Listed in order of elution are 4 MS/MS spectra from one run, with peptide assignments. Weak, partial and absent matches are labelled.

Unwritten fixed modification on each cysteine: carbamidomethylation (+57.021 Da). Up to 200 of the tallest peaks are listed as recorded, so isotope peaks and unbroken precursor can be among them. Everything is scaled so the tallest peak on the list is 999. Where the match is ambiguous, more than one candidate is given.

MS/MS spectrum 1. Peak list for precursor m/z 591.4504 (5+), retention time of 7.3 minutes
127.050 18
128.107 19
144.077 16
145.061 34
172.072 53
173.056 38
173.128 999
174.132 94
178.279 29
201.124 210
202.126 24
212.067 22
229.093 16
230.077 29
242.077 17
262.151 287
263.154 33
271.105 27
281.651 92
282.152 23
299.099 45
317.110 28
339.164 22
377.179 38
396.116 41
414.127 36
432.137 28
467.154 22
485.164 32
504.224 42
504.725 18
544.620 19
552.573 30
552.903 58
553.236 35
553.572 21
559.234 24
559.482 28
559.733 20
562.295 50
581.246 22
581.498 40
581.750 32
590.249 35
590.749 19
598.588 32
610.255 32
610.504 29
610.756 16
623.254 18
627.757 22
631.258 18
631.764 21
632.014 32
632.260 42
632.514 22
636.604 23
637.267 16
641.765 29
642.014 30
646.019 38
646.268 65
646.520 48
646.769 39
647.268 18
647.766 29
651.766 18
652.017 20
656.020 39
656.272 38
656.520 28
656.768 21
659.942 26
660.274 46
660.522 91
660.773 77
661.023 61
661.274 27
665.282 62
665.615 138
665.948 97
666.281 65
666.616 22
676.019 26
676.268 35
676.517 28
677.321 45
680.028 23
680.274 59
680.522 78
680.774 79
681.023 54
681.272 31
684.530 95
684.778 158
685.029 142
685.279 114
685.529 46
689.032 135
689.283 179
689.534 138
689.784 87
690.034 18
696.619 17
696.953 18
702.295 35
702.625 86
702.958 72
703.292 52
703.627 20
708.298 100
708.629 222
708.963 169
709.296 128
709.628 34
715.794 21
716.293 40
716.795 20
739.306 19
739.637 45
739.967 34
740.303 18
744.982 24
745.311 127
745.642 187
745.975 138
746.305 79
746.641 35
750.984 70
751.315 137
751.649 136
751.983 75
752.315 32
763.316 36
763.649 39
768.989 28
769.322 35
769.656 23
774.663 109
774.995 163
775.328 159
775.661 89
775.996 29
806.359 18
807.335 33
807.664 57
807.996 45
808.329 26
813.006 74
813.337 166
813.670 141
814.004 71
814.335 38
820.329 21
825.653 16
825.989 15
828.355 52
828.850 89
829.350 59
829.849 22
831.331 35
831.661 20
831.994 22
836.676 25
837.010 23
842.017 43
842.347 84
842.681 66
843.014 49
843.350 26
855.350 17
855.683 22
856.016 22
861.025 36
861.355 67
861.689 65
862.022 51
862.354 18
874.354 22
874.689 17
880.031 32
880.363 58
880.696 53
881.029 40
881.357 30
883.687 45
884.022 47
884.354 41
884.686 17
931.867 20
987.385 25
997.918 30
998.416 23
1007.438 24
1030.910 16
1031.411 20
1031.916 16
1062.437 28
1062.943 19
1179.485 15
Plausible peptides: {"SLNGGSDAQESNHPQHN(deam)GDSNEDGKDSR": "fair", "SLNGGSDAQESN(deam)HPQHNGDSNEDGKDSR": "speculative"}
Measured neutral mass: 2952.216 Da
Peak identities (first sequence):
173.128 → a2+
262.151 → y2+
708.629 → y19+++
201.124 → b2+
689.283 → b14-NH3++
708.963 → y19+++ isotope
813.337 → y22+++
813.670 → y22+++ isotope
665.615 → y18+++
751.315 → y20+++
751.649 → y20+++ isotope
709.296 → y19+++ 2nd isotope
665.948 → y18+++ isotope
174.132 → a2+ isotope
281.651 → y5++
828.850 → y15++
689.784 → b14-NH3++ isotope
842.347 → y23+++
751.983 → y20+++ 2nd isotope
814.004 → y22+++ 2nd isotope
861.355 → y24+++
842.681 → y23+++ isotope
666.281 → y18+++ 2nd isotope
861.689 → y24+++ isotope
829.350 → y15++ isotope
552.903 → y15+++
880.363 → y25+++
880.696 → y25+++ isotope
172.072 → internal NG
862.022 → y24+++ 2nd isotope
562.295 → y5+
843.014 → y23+++ 2nd isotope
299.099 → internal DSN-H2O
677.321 → y6+
504.224 → y9++
881.029 → y25+++ 2nd isotope
716.293 → y13++
173.056 → internal N(deam)G
377.179 → y3+
814.335 → y22+++ 3rd isotope
553.236 → y15+++ isotope
709.628 → y19+++ 3rd isotope
145.061 → internal GS
263.154 → y2+ isotope
752.315 → y20+++ 3rd isotope
598.588 → y16+++
881.357 → y25+++ 3rd isotope
997.918 → y18++
317.110 → internal DSN
1062.437 → y19++
843.350 → y23+++ 3rd isotope
1007.438 → y9+
202.126 → b2+ isotope
282.152 → y5++ isotope
636.604 → y17+++
998.416 → y18++ isotope
666.616 → y18+++ 3rd isotope
581.246 → y11-H2O++
339.164 → y6++
829.849 → y15++ 2nd isotope
553.572 → y15+++ 2nd isotope
820.329 → y15-NH3++
716.795 → y13++ isotope
1062.943 → y19++ isotope
504.725 → y9++ isotope
862.354 → y24+++ 3rd isotope
127.050 → internal GS-H2O
806.359 → y7+
229.093 → internal NGG
144.077 → internal NG-CO
1179.485 → y11+

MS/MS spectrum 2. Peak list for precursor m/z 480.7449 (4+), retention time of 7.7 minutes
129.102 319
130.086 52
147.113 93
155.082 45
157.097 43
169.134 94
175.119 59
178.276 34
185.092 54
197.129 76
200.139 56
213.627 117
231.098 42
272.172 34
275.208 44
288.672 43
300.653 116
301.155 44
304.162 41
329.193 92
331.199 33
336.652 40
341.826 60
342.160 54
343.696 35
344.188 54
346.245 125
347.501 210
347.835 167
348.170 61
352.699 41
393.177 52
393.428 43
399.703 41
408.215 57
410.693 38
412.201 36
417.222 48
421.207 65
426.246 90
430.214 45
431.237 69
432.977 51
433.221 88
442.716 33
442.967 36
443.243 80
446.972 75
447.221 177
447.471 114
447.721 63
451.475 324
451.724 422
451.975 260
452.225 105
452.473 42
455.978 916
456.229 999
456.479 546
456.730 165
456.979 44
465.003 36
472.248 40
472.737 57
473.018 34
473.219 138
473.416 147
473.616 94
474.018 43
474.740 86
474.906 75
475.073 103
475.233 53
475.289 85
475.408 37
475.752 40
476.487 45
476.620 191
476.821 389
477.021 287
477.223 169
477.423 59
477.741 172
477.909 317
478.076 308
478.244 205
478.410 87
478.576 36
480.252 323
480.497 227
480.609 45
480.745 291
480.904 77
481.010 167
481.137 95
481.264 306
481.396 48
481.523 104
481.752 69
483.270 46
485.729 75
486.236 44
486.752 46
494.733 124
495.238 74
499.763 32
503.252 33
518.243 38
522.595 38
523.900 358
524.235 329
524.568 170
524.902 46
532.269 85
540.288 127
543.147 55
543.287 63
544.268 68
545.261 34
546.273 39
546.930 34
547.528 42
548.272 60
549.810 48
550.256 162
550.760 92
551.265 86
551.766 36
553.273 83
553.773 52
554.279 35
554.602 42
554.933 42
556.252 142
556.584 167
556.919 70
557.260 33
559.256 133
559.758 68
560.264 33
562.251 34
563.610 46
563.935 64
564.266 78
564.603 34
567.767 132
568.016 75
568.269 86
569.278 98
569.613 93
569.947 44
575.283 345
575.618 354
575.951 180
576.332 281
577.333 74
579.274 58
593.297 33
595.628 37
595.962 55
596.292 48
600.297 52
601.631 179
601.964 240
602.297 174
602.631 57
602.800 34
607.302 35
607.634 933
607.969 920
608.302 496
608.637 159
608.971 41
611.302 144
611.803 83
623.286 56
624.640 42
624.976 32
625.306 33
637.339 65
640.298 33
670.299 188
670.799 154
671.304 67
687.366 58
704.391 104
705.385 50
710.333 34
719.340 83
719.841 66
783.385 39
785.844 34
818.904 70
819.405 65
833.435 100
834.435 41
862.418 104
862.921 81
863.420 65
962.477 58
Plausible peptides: {"VPSAKTN(deam)GTTEEQTEAKK": "good"}
Bond coverage: 15 of 17; Measured neutral mass: 1918.950 Da
Peak identities:
456.229 → y17++++ isotope
607.634 → y17+++
607.969 → y17+++ isotope
455.978 → y17++++
456.479 → y17++++ 2nd isotope
608.302 → y17+++ 2nd isotope
575.618 → y16+++ isotope
575.283 → y16+++
129.102 → y1-H2O+
480.745 → parent++++
576.332 → y5+
575.951 → y16+++ 2nd isotope
456.730 → y17++++ 3rd isotope
608.637 → y17+++ 3rd isotope
611.302 → y11++
346.245 → y3+
704.391 → y6+
862.418 → y16++
833.435 → y7+
169.134 → a2+
147.113 → y1+
532.269 → y9++
475.289 → y4+
611.803 → y11++ isotope
719.340 → y13++
862.921 → y16++ isotope
197.129 → b2+
577.333 → y5+ isotope
818.904 → y15++
544.268 → b11++
719.841 → y13++ isotope
863.420 → y16++ 2nd isotope
819.405 → y15++ isotope
962.477 → y8+
687.366 → y6-NH3+
408.215 → y7-H2O++
472.737 → y8-H2O++
344.188 → y6-NH3++
600.297 → internal PSAKTN(deam)
130.086 → y1-NH3+
417.222 → y7++
476.487 → parent-NH3++++
275.208 → y2+
288.672 → y5++
352.699 → y6++
834.435 → y7+ isotope
783.385 → y14++
546.273 → y15+++
522.595 → y14+++
343.696 → y6-H2O++
710.333 → y13-H2O++

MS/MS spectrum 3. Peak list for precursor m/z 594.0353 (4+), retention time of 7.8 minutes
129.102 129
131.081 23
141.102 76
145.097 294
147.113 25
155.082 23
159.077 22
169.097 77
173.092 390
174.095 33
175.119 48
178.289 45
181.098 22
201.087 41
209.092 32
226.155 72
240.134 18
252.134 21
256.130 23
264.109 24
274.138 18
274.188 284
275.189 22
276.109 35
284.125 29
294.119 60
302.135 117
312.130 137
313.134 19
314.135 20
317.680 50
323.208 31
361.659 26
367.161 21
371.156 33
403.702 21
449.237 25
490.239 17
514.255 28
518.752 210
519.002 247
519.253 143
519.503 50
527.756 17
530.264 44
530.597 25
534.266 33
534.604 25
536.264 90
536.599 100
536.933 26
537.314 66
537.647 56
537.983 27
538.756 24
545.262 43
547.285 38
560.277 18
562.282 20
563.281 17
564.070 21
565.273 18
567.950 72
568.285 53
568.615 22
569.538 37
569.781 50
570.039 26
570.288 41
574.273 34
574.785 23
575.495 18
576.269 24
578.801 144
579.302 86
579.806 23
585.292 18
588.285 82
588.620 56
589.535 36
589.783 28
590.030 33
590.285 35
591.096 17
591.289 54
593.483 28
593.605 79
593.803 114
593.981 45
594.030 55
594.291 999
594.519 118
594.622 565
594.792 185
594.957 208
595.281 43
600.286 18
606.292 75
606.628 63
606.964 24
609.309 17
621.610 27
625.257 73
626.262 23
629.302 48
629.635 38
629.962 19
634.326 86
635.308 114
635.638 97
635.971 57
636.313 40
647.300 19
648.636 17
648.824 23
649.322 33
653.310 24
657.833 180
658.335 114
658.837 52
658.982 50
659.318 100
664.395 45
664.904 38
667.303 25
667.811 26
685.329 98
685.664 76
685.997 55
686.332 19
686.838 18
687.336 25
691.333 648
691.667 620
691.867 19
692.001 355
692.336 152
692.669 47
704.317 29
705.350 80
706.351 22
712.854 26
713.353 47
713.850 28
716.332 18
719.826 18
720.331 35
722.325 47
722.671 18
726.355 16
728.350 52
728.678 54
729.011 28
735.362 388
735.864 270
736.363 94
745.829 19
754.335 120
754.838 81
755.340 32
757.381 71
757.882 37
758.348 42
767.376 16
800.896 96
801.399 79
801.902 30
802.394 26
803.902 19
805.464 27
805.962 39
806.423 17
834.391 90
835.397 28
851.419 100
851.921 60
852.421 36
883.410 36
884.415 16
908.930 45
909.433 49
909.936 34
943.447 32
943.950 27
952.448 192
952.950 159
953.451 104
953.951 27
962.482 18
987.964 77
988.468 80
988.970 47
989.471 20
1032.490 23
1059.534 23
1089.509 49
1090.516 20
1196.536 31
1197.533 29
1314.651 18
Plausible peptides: {"TAEPASDTSAQPKGPEGN(deam)GKGSASK": "good"}
Bond coverage: 16 of 24; Measured neutral mass: 2372.112 Da
Peak identities:
691.333 → y22+++
691.667 → y22+++ isotope
173.092 → b2+
692.001 → y22+++ 2nd isotope
145.097 → a2+
519.002 → y22++++ isotope
518.752 → y22++++
952.448 → y20++
657.833 → y14++
952.950 → y20++ isotope
692.336 → y22+++ 3rd isotope
519.253 → y22++++ 2nd isotope
129.102 → y1-H2O+
302.135 → b3+
635.308 → y20+++
658.335 → y14++ isotope
953.451 → y20++ 2nd isotope
659.318 → y21+++ isotope
851.419 → y18++
635.638 → y20+++ isotope
800.896 → y17++
988.468 → y21++ isotope
801.399 → y17++ isotope
987.964 → y21++
169.097 → internal PA
141.102 → internal PA-CO
606.292 → y19+++
567.950 → y18+++
226.155 → internal PK
757.381 → y16++
606.628 → y19+++ isotope
851.921 → y18++ isotope
635.971 → y20+++ 2nd isotope
594.030 → parent++++
568.285 → y18+++ isotope
658.837 → y14++ 2nd isotope
519.503 → y22++++ 3rd isotope
658.982 → y21+++
317.680 → y7++
909.433 → y19++ isotope
1089.509 → y12+
988.970 → y21++ 2nd isotope
713.353 → y15-NH3++
908.930 → y19++
545.262 → y12++
201.087 → internal AE
757.882 → y16++ isotope
852.421 → y18++ 2nd isotope
589.535 → parent-H2O++++
590.285 → parent-NH3++++ 2nd isotope
909.936 → y19++ 2nd isotope
371.156 → internal PASD
649.322 → y14-NH3++
534.266 → y17+++
590.030 → parent-NH3++++ isotope
174.095 → b2+ isotope
943.447 → y20-H2O++
801.902 → y17++ 2nd isotope
284.125 → b3-H2O+
713.850 → y15-NH3++ isotope
589.783 → parent-NH3++++
953.951 → y20++ 3rd isotope
943.950 → y20-H2O++ isotope
712.854 → y15-H2O++
147.113 → y1+
534.604 → y17+++ isotope
449.237 → y5+
606.964 → y19+++ 2nd isotope
256.130 → internal PAS
1032.490 → y11+
131.081 → internal AS-CO
648.824 → y14-H2O++
155.082 → b2-H2O+
159.077 → internal AS
568.615 → y18+++ 2nd isotope
403.702 → y9++
1090.516 → y12+ isotope
989.471 → y21++ 3rd isotope
274.138 → a3+
1314.651 → y14+
609.309 → y13++

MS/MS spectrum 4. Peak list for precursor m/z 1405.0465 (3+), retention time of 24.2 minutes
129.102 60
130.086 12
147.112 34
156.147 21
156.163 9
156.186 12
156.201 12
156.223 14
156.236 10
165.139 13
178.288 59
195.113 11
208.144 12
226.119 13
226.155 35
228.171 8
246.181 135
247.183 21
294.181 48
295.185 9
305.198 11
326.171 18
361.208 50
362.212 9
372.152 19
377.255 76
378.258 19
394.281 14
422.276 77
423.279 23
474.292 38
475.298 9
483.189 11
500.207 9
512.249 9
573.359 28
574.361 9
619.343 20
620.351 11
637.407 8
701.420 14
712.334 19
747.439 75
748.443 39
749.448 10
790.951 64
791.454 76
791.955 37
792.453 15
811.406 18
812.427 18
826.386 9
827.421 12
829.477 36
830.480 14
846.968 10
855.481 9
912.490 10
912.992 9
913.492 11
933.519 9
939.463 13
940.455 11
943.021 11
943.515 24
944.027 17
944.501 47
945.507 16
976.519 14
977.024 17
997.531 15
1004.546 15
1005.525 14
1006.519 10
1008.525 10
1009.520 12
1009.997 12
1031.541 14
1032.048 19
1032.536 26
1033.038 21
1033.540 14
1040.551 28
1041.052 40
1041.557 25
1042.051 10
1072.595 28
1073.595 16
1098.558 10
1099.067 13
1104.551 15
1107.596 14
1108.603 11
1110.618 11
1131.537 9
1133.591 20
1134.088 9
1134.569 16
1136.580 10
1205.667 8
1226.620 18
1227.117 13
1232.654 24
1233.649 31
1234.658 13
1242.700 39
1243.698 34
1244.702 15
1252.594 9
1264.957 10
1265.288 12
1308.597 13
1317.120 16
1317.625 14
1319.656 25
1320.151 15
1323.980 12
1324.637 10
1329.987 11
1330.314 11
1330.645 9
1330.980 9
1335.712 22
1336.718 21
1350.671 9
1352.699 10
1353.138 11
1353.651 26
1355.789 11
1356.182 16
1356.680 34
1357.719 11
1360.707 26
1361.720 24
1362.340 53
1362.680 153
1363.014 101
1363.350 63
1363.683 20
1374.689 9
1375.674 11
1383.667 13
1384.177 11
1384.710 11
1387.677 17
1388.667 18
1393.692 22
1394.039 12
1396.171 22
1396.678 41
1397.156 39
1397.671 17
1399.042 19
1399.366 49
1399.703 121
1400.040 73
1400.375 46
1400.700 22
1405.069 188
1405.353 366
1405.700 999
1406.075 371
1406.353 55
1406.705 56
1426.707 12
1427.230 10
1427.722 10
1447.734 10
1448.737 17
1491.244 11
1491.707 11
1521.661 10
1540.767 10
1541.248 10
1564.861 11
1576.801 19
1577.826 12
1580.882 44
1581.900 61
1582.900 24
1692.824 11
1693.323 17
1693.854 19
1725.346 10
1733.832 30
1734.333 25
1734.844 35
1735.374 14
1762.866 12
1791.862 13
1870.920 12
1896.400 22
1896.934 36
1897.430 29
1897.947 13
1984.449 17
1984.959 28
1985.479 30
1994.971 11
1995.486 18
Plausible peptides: {"KPPVPLDWAEVQ(deam)SQGEANADQQNEPQLGLKDQQVLDVK": "tentative", "KPPVPLDWAEVQSQ(deam)GEANADQQNEPQLGLKDQQVLDVK": "speculative", "KPPVPLDWAEVQSQGEAN(deam)ADQQNEPQLGLKDQQVLDVK": "speculative"}
Measured neutral mass: 4212.118 Da
Peak identities (first sequence):
1362.680 → y37+++ isotope
246.181 → y2+
1399.703 → parent-H2O+++ 2nd isotope
1363.014 → y37+++ 2nd isotope
422.276 → b4+
791.454 → y14++ isotope
747.439 → b7+
1400.040 → parent-H2O+++ 3rd isotope
790.951 → y14++
1363.350 → y37+++ 3rd isotope
129.102 → y1-H2O+
1362.340 → y37+++
361.208 → y3+
1399.366 → parent-H2O+++ isotope
294.181 → internal PPV
944.501 → y8+
1580.882 → y14+
1041.052 → y18++ isotope
748.443 → b7+ isotope
1242.700 → y11+
474.292 → y4+
791.955 → y14++ 2nd isotope
829.477 → y7+
226.155 → b2+
1734.844 → y31++ 2nd isotope
147.112 → y1+
1243.698 → y11+ isotope
1233.649 → b11+ isotope
1733.832 → y31++
573.359 → y5+
1040.551 → y18++
1072.595 → y9+
1984.959 → b36++ isotope
1734.333 → y31++ isotope
1041.557 → y18++ 2nd isotope
1232.654 → b11+
423.279 → b4+ isotope
1896.400 → y34++
247.183 → y2+ isotope
1133.591 → b10+
619.343 → internal PPVPLD
1399.042 → parent-H2O+++
1576.801 → b14+
372.152 → internal DQQ
1032.048 → y18-H2O++ isotope
326.171 → internal PLD
977.024 → y17++ isotope
1984.449 → b36++
1693.323 → b31++ isotope
1448.737 → b13+
1073.595 → y9+ isotope
1317.120 → b24++
945.507 → y8+ isotope
1004.546 → b9+
1244.702 → y11+ 2nd isotope
792.453 → y14++ 3rd isotope
830.480 → y7+ isotope
701.420 → y6+
976.519 → y17++
1031.541 → y18-H2O++
394.281 → a4+
1317.625 → b24++ isotope
1308.597 → b24-NH3++
226.119 → internal PQ
1234.658 → b11+ 2nd isotope
130.086 → y1-NH3+
1762.866 → b16+
208.144 → b2-H2O+
1426.707 → y26++
1009.997 → b19++
195.113 → internal PP
620.351 → internal PPVPLD isotope
305.198 → b3-H2O+
1329.987 → y36+++
1330.314 → y36+++ isotope
913.492 → y16++ 2nd isotope
1491.244 → y27++
1692.824 → b31++
1355.789 → y12+
846.968 → y15-NH3++
1042.051 → y18++ 3rd isotope
749.448 → b7+ 2nd isotope
912.490 → y16++
1725.346 → y31-NH3++
1540.767 → y28++
500.207 → internal QQNE
912.992 → y16++ isotope
362.212 → y3+ isotope
1252.594 → b23++
574.361 → y5+ isotope
1330.980 → y36+++ 3rd isotope
855.481 → y15++
933.519 → b8+
1374.689 → y25-NH3++
475.298 → y4+ isotope
295.185 → internal PPV isotope
1330.645 → y36+++ 2nd isotope
512.249 → internal PLDW
1131.537 → b21++
228.171 → y2-H2O+

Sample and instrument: This sample is of Mus musculus origin. Recorded for this sample: material: chromatoid body from testis; genotype: Smg6 germ-cell conditional knockout (Ngn3-Cre); extract: DDX4 immunoprecipitation (chromatoid body isolation). Cleaved with trypsin. Instrument and fragmentation method: LTQ Orbitrap Elite, HCD.